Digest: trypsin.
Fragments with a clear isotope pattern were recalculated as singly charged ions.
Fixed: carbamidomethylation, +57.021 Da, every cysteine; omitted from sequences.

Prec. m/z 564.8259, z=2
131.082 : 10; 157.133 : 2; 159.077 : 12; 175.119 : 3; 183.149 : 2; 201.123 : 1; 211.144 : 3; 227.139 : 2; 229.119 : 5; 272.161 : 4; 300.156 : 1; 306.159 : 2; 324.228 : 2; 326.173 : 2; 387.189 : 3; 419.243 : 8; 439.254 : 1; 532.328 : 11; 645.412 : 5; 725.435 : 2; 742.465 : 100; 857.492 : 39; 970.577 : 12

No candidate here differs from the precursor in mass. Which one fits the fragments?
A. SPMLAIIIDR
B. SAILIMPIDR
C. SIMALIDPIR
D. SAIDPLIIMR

Select D (SAIDPLIIMR). Match counts for b and y ions: 1 for A, 5 for B, 2 for C and 11 for D.

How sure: confident, 99%
Annotation:
131.08 → a2
159.08 → b2
175.12 → y1
183.15 → int. PL-28
201.12 → int. ID-28
211.14 → int. PL
229.12 → int. ID
272.16 → b3
300.16 → int. AID
306.16 → y2
324.23 → int. PLI
326.17 → int. IDP
387.19 → b4
419.24 → y3
439.25 → int. IDPL
532.33 → y4
645.41 → y5
725.44 → y6-17
742.47 → y6
857.49 → y7
970.58 → y8